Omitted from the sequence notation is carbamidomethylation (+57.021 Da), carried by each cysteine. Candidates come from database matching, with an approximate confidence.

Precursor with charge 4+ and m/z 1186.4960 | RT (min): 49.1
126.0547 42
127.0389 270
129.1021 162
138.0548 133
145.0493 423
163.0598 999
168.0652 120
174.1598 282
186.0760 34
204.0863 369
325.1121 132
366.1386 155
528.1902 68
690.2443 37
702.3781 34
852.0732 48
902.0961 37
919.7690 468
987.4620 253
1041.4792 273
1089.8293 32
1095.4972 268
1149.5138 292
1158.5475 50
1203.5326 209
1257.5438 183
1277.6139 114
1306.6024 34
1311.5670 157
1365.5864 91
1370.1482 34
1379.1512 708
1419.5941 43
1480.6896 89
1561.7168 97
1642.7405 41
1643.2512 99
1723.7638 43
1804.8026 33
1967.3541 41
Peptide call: no reliable match
Neutral mass: 4741.955 Da

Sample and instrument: Sample from Candida albicans. Experimental condition: strain: SC5314; material: biofilm-derived extracellular vesicles; medium: RPMI 1640 with HEPES; time: 48 h biofilm growth. Proteins were cut into peptides with trypsin. Instrument: Q Exactive HF.